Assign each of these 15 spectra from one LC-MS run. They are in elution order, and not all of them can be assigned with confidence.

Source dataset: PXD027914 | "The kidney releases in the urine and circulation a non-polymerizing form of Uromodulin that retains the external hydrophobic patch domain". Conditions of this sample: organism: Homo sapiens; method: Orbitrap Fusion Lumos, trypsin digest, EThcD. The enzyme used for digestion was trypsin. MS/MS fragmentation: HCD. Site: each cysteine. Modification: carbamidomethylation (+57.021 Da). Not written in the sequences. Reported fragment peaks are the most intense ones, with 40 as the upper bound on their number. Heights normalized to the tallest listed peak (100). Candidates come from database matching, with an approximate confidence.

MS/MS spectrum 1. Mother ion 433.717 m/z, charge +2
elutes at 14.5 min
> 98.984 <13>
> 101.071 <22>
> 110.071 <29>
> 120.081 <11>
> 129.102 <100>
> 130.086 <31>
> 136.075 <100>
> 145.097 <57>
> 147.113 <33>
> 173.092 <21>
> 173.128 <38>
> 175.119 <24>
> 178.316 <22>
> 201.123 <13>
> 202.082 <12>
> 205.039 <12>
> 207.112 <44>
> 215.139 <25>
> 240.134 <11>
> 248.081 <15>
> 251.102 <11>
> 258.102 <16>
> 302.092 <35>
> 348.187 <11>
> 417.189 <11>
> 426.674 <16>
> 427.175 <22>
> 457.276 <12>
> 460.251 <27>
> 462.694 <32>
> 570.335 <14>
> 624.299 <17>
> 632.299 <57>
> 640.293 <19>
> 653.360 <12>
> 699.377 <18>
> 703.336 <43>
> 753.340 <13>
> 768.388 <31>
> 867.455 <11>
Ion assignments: {"y1": 147.11, "y3": 348.19, "y5": 624.30, "y6": 753.34, "y1-H2O": 129.10, "y1-NH3": 130.09, "a2": 215.14, "immonium F": 120.08}
Top hit: LEEFSNK
Estimated probability: 90%
Formula: C38H59N9O14; Share of listed intensity explained: 23%; Measured neutral mass: 865.419 Da; Order taken from the database: E3-F4, S5-N6

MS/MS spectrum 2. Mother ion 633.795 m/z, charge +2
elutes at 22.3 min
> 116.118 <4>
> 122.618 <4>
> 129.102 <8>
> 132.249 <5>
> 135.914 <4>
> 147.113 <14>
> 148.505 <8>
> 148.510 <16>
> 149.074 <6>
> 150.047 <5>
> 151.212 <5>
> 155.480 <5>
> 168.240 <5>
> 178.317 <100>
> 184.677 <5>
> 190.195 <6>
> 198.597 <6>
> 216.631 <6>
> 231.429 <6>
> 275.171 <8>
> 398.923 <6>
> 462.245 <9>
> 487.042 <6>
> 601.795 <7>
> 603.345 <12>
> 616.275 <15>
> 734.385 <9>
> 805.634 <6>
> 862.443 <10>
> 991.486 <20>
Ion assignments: {"y1": 147.11, "y2": 275.17, "y5": 603.35, "y6": 734.39, "y7": 862.44, "y8": 991.49, "y1-H2O": 129.10, "precursor-CH4SO++": 601.80}
Top hit: M[+15.9949]QEQMSQIQK
Estimated probability: 99%
Formula: C50H87N15O19S2; Share of listed intensity explained: 27%; Measured neutral mass: 1265.575 Da; Order taken from the database: M1-Q2, S6-I8

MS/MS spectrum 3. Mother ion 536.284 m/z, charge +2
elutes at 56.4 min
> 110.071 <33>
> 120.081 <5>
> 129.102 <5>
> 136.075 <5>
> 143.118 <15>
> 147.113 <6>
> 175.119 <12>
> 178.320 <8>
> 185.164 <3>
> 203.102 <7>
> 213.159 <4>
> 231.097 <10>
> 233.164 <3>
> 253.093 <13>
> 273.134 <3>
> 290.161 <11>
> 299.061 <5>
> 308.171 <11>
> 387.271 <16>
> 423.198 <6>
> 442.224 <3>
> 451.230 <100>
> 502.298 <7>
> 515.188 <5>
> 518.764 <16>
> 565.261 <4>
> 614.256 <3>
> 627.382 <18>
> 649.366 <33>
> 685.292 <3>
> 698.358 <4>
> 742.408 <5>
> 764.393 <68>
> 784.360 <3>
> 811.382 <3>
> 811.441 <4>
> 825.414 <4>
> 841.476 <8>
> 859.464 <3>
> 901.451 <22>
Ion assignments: {"y1": 175.12, "y3": 387.27, "y4": 502.30, "y5": 649.37, "y6": 764.39, "y7": 901.45, "y7++": 451.23, "b3": 308.17, "b4": 423.20, "b6": 685.29, "b7": 784.36, "y7-H2O++": 442.22, "b3-H2O": 290.16, "a2": 143.12, "VL-CO internal": 185.16, "VL internal": 213.16, "HD internal": 253.09, "HDFD internal": 515.19, "immonium H": 110.07, "immonium F": 120.08}
Top hit: GIHDFDVLR
Estimated probability: 99%
Formula: C48H74N14O14; Share of listed intensity explained: 75%; Measured neutral mass: 1070.553 Da; Order taken from the database: G1-I2

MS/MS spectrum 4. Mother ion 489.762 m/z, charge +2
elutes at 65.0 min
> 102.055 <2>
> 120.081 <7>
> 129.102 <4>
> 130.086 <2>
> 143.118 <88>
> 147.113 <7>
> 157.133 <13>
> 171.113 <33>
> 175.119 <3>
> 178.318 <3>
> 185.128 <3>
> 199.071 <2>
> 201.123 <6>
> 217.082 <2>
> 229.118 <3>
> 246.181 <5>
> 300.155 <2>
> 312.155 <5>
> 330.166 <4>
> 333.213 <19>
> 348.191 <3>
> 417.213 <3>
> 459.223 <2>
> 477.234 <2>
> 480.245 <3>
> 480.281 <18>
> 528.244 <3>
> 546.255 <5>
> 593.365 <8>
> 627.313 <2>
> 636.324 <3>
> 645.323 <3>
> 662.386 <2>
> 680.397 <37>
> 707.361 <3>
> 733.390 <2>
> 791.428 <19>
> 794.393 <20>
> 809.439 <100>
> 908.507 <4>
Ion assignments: {"y1": 175.12, "y4": 636.32, "y5": 707.36, "y6": 794.39, "b2": 185.13, "a2": 157.13, "immonium F": 120.08}
Top hit: AISAQFWR
Estimated probability: 90%
Formula: C46H67N13O11; Share of listed intensity explained: 11%; Measured neutral mass: 977.509 Da; Order taken from the database: A1-I2, Q5-W7
Apparently also in the isolation window: AVESLFSVK [z=2] - y1 147.11, b2 171.11, y2 246.18, b3 300.16, y3 333.21, y4 480.28, y5 593.37, y6 680.40, y7 809.44, y8 908.51

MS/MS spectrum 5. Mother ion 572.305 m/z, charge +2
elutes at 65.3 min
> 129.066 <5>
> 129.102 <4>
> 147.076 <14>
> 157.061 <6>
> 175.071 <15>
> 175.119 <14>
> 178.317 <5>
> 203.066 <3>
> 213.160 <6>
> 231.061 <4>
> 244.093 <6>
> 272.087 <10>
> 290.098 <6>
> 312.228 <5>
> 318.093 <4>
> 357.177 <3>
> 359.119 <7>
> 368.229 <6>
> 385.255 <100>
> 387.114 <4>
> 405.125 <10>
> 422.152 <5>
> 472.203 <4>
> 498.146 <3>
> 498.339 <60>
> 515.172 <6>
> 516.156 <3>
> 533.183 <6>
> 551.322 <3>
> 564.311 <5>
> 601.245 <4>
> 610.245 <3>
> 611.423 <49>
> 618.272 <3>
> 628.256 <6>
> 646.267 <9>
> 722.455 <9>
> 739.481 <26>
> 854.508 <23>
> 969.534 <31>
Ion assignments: {"y1": 175.12, "y3": 385.26, "y4": 498.34, "y5": 611.42, "y6": 739.48, "y7": 854.51, "y8": 969.53, "b2": 175.07, "b3": 290.10, "b4": 405.13, "b5": 533.18, "b6": 646.27, "y3-NH3": 368.23, "y6-NH3": 722.46, "b2-H2O": 157.06, "b3-H2O": 272.09, "b4-H2O": 387.11, "b5-H2O": 515.17, "b5-NH3": 516.16, "b6-H2O": 628.26, "a2": 147.08, "a6": 618.27, "SD internal": 203.07, "DD internal": 231.06, "DQ internal": 244.09, "SDD internal": 318.09, "DQL internal": 357.18, "DDQ internal": 359.12, "DDQL internal": 472.20}
Top hit: SSDDQLLPIR
Estimated probability: 99%
Formula: C48H82N14O18; Share of listed intensity explained: 90%; Measured neutral mass: 1142.595 Da; Order taken from the database: P8-I9

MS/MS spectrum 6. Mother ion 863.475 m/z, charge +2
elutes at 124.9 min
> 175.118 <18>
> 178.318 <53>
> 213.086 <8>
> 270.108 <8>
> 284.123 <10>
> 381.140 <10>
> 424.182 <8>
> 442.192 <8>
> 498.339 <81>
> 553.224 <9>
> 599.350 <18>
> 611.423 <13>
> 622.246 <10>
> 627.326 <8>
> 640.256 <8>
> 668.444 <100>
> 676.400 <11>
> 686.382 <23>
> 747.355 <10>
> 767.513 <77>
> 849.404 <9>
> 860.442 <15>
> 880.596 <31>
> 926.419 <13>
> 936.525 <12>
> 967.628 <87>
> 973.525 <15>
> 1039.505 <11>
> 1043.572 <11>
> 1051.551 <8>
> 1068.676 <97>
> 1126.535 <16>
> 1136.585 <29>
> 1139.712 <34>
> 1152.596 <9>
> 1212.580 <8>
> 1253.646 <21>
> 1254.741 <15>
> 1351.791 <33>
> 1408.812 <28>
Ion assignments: {"y1": 175.12, "y4": 498.34, "y5": 611.42, "y6": 668.44, "y7": 767.51, "y8": 880.60, "y9": 967.63, "y10": 1068.68, "y11": 1139.71, "y12": 1254.74, "y13": 1351.79, "y13++": 676.40, "y14": 1408.81, "b7-H2O": 640.26, "PD internal": 213.09, "GPD internal": 270.11, "EGP internal": 284.12}
Top hit: STEGPDATSLVGLPLIR
Estimated probability: 99%
Formula: C75H128N20O26; Share of listed intensity explained: 66%; Measured neutral mass: 1724.935 Da; Order taken from the database: S1-E3, P14-I16
Apparently also in the isolation window: FDAGSIYLIQNAMQR [z=2] - y6 747.36, y7 860.44, y8 973.53, y9 1136.59

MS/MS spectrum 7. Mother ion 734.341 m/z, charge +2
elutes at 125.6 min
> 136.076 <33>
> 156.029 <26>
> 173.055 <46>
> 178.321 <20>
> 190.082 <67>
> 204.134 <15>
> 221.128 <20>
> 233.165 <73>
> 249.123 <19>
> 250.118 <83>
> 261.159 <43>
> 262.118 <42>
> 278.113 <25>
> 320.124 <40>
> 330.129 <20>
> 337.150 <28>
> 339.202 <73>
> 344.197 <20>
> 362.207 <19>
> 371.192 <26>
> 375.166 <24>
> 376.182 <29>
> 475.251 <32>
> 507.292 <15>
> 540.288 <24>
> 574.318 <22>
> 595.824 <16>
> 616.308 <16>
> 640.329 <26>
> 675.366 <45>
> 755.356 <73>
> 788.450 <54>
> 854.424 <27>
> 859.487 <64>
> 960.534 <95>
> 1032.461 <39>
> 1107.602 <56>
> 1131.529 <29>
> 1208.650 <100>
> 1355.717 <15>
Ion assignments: {"y2": 190.08, "y3": 337.15, "b2": 278.11, "b3": 375.17, "b5": 616.31, "b9": 1032.46, "b10": 1131.53, "y2-NH3": 173.06, "y3-NH3": 320.12, "a2": 250.12, "VDD internal": 330.13, "PLQ internal": 339.20, "PLQSVD internal": 640.33, "immonium Y": 136.08}
Top hit: NYPLQSVDDVFNG
Estimated probability: 99%
Formula: C65H94N16O23; Share of listed intensity explained: 36%; Measured neutral mass: 1466.667 Da; Order taken from the database: N1-Y2, L4-Q5, S6-D9, N12-G13
Apparently also in the isolation window: IFTFTALTVVGDGK [z=2] - y2 204.13, b2 261.16, b3 362.21, y4 376.18, y5 475.25, y6 574.32, y7 675.37, y8 788.45, y9 859.49, y10 960.53, y11 1107.60, y12 1208.65, y13 1355.72

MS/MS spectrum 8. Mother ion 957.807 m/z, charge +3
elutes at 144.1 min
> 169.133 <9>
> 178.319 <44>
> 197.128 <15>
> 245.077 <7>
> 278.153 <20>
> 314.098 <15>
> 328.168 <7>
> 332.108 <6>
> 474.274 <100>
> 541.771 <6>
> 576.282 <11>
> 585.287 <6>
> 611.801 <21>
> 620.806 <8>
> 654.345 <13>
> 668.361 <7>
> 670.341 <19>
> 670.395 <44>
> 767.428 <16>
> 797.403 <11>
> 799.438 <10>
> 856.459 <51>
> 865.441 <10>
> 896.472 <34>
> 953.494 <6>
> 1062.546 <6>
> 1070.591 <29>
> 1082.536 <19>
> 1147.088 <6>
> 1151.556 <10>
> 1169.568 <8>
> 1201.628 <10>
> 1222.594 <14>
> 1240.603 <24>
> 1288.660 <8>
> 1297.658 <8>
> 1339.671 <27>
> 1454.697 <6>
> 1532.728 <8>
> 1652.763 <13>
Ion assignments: {"y2": 278.15, "y4": 474.27, "y6": 670.40, "y7": 799.44, "y8": 856.46, "y10": 1070.59, "y11": 1201.63, "y12": 1288.66, "y14": 1532.73, "b2": 197.13, "b7": 654.35, "b8": 767.43, "b9": 896.47, "b10": 953.49, "b11": 1082.54, "b12": 1169.57, "b13": 1240.60, "b14": 1339.67, "b15": 1454.70, "b12-H2O": 1151.56, "b13-H2O": 1222.59, "b17-H2O": 1652.76, "a2": 169.13, "DE internal": 245.08, "DES-H2O internal": 314.10, "PVM internal": 328.17, "DES internal": 332.11}
Top hit: PVVDGSVLEGESAVDESMLTGEPVPVMK
Estimated probability: 45%
Other candidates: VPVDGSVLEGESAVDESMLTGEPVPVMK, probability 30%
Measured neutral mass: 2870.399 Da

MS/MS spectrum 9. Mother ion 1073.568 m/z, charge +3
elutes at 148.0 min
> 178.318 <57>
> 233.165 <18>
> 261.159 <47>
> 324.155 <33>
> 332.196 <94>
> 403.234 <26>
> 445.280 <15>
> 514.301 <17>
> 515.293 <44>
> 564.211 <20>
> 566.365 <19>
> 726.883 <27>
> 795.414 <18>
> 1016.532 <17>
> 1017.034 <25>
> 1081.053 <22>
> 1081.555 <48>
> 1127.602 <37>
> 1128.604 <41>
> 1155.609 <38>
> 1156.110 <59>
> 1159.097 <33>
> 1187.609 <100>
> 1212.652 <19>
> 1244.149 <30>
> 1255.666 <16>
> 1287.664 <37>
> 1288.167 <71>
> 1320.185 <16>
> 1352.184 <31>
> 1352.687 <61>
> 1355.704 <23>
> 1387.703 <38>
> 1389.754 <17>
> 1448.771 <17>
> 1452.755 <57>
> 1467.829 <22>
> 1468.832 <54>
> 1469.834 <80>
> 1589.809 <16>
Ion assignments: {"y5": 515.29, "y13": 1355.70, "y14": 1452.76, "y14++": 726.88, "y15": 1589.81, "y15++": 795.41, "y19++": 1016.53, "y20++": 1081.05, "y22++": 1159.10, "y24++": 1244.15, "y25++": 1287.66, "y26++": 1352.18, "y27++": 1387.70, "b2": 261.16, "b3": 332.20, "b4": 445.28, "b26++": 1352.69, "y25-CH4SO++": 1255.67, "y26-CH4SO++": 1320.19, "a2": 233.17, "FALA internal": 403.23, "y19++ M+1": 1017.03, "y20++ M+1": 1081.56, "y25++ M+1": 1288.17}
Top hit: IFALAESLGGVESLIEHPAIM[+15.9949]THASIPAATR
Estimated probability: 65%
Other candidates: LFALAESLGGVESLIEHPAIM[+15.9949]THASIPAATR, probability 20%
Measured neutral mass: 3217.682 Da

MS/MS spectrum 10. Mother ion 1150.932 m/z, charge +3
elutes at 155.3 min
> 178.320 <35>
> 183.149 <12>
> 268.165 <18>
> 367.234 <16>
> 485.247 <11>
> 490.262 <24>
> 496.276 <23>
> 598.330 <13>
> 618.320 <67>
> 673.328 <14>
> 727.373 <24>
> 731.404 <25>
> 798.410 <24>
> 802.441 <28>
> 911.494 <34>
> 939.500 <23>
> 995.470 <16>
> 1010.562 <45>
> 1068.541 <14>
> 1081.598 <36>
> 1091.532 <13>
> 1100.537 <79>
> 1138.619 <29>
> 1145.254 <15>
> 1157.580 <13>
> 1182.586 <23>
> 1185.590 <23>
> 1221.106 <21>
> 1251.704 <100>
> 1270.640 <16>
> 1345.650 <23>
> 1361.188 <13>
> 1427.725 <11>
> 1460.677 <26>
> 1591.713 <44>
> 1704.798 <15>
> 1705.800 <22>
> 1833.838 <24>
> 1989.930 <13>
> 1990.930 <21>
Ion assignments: {"y5": 490.26, "y7": 618.32, "y8": 731.40, "y9": 802.44, "y10": 939.50, "y11": 1068.54, "y12": 1182.59, "y13": 1345.65, "y13++": 673.33, "y14": 1460.68, "y15": 1591.71, "y16": 1704.80, "y17": 1833.84, "y19": 1989.93, "y19++": 995.47, "y21++": 1100.54, "y23++": 1185.59, "y24++": 1221.11, "y25++": 1270.64, "b6": 485.25, "b7": 598.33, "b8": 727.37, "b9": 798.41, "b10": 911.49, "b11": 1010.56, "b12": 1081.60, "b13": 1138.62, "b14": 1251.70, "y21-H2O++": 1091.53, "precursor-NH3+++": 1145.25, "GLP internal": 268.17, "PIGV internal": 367.23, "PIGVE internal": 496.28, "y16 M+1": 1705.80, "y19 M+1": 1990.93}
Top hit: GKGNGALEALVAGLPIGVEIMDYNEHAIGAGTNAK
Estimated probability: 99%
Formula: C150H244N42O49S; Share of listed intensity explained: 92%; Measured neutral mass: 3449.774 Da; Order taken from the database: G1-A6, P15-I16, G17-V18, G29-A30, G31-K35

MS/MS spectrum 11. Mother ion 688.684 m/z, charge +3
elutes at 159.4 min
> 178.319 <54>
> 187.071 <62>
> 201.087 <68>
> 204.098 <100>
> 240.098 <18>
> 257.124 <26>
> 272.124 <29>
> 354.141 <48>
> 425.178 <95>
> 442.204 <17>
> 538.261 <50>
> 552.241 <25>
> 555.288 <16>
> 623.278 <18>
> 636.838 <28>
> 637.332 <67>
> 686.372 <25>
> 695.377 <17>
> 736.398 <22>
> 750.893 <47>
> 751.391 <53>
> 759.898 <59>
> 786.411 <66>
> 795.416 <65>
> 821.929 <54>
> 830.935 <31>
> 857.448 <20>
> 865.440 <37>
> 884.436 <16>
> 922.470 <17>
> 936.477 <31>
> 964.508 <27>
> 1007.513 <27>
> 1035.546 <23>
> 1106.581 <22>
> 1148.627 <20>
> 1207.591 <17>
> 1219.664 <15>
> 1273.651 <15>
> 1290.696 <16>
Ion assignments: {"y2": 204.10, "b2": 257.12, "b4": 442.20, "b5": 555.29, "b13++": 695.38, "b14++": 759.90, "b15++": 795.42, "b16++": 830.94, "y2-NH3": 187.07, "b2-NH3": 240.10, "b3-NH3": 354.14, "b4-NH3": 425.18, "b5-NH3": 538.26, "b6-NH3": 637.33, "b12-NH3": 1273.65, "b12-H2O++": 636.84, "b13-H2O++": 686.37, "b14-H2O++": 750.89, "b14-NH3++": 751.39, "b15-H2O++": 786.41, "b16-H2O++": 821.93, "b17-H2O++": 857.45, "b18-NH3++": 922.47, "EA internal": 201.09, "EAA internal": 272.12}
Top hit: QQNALVSLIAHDVEAAAEAN
Estimated probability: 90%
Formula: C87H142N26O32; Share of listed intensity explained: 75%; Measured neutral mass: 2063.030 Da; Order taken from the database: N3-A4, V6-V13, A17-E18, A19-N20

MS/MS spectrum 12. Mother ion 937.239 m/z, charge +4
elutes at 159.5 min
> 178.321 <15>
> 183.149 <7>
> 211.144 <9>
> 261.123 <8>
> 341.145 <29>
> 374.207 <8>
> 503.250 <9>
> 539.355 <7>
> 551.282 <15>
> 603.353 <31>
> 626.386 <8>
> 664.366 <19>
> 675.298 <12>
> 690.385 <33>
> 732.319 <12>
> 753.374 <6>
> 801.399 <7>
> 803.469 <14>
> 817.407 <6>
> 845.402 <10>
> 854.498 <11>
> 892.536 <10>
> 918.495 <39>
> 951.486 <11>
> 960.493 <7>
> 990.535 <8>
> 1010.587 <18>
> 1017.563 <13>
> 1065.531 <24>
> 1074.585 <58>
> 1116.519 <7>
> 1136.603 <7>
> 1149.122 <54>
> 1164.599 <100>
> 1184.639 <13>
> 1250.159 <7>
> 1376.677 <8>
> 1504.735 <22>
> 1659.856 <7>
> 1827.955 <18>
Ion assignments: {"y5": 603.35, "y6": 690.39, "y7": 803.47, "y8": 918.50, "y9": 1017.56, "y10": 1074.59, "y31++": 1659.86, "b9": 951.49, "b10": 1065.53, "b11": 1164.60, "b13": 1376.68, "b14": 1504.74, "b15++": 801.40, "b17": 1827.96, "y5-CH4SO": 539.36, "y6-CH4SO": 626.39, "y8-CH4SO": 854.50, "y10-CH4SO": 1010.59, "a11": 1136.60, "PI-CO internal": 183.15, "PI internal": 211.14, "PY internal": 261.12, "PDQ internal": 341.15, "IPY internal": 374.21, "PYIE internal": 503.25, "PDQPI internal": 551.28, "PDQPII internal": 664.37, "PYIEGD internal": 675.30}
Top hit: ITVNADHSLNVPDQPIIPYIEGDGIGVDISPVM[+15.9949]IK
Estimated probability: 90%
Formula: C167H269N41O54S; Share of listed intensity explained: 78%; Measured neutral mass: 3744.927 Da; Order taken from the database: I1-N4, A5-L9, P12-D13, P18-I25, P31-K35

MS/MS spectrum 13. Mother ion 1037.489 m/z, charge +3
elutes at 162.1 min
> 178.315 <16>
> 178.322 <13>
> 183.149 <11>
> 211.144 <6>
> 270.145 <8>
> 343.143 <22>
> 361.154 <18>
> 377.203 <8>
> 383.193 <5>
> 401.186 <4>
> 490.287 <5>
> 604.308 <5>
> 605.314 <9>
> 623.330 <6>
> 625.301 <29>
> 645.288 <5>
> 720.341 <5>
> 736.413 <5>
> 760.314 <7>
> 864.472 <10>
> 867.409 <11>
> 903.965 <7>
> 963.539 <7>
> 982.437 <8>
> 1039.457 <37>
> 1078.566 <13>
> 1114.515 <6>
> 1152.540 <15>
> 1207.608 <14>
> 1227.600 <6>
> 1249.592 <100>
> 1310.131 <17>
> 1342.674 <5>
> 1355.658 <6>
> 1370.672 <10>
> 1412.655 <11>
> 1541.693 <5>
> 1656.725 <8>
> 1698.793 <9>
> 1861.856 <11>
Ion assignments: {"y3": 377.20, "y4": 490.29, "y5": 605.31, "y6": 720.34, "y7": 867.41, "y8": 982.44, "y9": 1039.46, "y10": 1152.54, "y11": 1249.59, "y11++": 625.30, "y12": 1412.66, "y13": 1541.69, "y14": 1656.73, "y23++": 1310.13, "b3": 361.15, "b10": 1114.52, "b11": 1227.60, "b12": 1355.66, "b15": 1698.79, "b16": 1861.86, "b3-H2O": 343.14, "PL-CO internal": 183.15, "PL internal": 211.14, "PLGD internal": 383.19, "PGIAHF internal": 623.33, "PLGDFD internal": 645.29}
Top hit: LSCMPGIAHFLQVDEYPLGDFDDITEK
Estimated probability: 99%
Formula: C139H208N32O45S2; Share of listed intensity explained: 75%; Measured neutral mass: 3109.445 Da; Order taken from the database: L1-C3, P5-F10, T25-K27

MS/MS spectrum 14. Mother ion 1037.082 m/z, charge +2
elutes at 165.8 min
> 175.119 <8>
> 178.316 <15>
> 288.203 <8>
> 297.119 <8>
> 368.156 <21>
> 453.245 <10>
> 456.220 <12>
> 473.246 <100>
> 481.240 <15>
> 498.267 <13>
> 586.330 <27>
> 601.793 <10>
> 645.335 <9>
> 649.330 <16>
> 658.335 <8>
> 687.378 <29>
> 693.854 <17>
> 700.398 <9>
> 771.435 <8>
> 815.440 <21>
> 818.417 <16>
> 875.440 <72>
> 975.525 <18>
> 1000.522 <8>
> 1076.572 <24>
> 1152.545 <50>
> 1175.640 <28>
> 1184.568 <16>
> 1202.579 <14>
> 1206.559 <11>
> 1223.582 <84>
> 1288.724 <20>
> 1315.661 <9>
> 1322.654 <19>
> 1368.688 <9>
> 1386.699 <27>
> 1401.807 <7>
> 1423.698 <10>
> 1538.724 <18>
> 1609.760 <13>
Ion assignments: {"y1": 175.12, "y2": 288.20, "y6": 700.40, "y7": 771.44, "y9": 975.53, "y10": 1076.57, "y11": 1175.64, "y12": 1288.72, "y13": 1401.81}
Top hit: SVTSPLSLIVTGFAPVTDIR
Estimated probability: 90%
Formula: C94H157N23O29; Share of listed intensity explained: 16%; Measured neutral mass: 2072.149 Da; Order taken from the database: S1-S7, G12-F13, P15-D18

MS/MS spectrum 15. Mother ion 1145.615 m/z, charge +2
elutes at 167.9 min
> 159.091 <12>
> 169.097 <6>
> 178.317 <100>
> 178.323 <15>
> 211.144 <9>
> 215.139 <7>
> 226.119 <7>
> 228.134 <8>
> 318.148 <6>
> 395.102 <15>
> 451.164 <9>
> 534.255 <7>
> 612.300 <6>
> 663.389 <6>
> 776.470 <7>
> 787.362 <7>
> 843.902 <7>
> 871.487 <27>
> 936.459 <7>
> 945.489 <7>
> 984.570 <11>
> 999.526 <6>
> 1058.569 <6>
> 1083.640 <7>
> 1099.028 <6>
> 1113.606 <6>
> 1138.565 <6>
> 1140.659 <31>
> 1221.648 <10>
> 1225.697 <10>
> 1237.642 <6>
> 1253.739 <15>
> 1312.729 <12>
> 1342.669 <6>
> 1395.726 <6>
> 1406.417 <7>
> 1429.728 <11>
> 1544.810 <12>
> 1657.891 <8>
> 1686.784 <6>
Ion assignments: {"y9": 945.49, "y10": 1058.57, "y15": 1544.81, "y16": 1657.89, "b5": 534.26}
Top hit: GVVDYVLGSLQTLAEIEGADLK
Estimated probability: 60%
Measured neutral mass: 2289.215 Da